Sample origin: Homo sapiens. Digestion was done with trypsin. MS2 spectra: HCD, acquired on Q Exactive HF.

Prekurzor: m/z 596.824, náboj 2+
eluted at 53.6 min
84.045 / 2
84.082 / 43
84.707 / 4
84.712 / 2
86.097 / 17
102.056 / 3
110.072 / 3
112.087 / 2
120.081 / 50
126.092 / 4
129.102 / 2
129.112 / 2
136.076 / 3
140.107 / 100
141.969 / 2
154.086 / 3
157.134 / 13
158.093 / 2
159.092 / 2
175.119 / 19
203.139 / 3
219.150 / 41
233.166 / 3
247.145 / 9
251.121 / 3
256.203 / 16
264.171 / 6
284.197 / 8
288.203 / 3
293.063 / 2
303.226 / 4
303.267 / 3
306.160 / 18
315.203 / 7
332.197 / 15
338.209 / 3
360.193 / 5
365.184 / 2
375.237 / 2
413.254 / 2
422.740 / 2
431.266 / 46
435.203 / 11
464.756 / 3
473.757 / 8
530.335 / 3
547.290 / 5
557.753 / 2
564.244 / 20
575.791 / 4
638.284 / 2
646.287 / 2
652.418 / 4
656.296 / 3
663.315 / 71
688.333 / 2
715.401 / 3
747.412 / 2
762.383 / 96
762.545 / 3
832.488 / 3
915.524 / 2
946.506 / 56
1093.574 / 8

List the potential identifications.
VFK[+56.0262]VVEEMR (probable, 90%)

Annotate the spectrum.
175.12 (y1) | 306.16 (y2) | 435.20 (y3) | 564.24 (y4) | 663.32 (y5) | 762.38 (y6) | 946.51 (y7) | 473.76 (y7++) | 1093.57 (y8) | 547.29 (y8++) | 247.15 (b2) | 431.27 (b3) | 530.34 (b4) | 315.20 (b5++) | 158.09 (y1-NH3) | 646.29 (y5-NH3) | 464.76 (y7-H2O++) | 413.25 (b3-H2O) | 219.15 (a2) | 256.20 (int(K[+56.0262]V-CO)) | 284.20 (int(K[+56.0262]V)) | 332.20 (int(FK[+56.0262])) | 84.05 (imm. E-H2O) | 102.06 (imm. E) | 112.09 (imm. R-NH3) | 120.08 (imm. F)

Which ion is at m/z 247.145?
The signal at m/z 247.145 corresponds to b2, namely the first 2 residues (VF), charge 1+.

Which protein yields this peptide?
Acidic fibroblast growth factor intracellular-binding protein (FIBP, O43427), residues 144 to 152.

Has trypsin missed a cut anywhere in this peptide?
None present.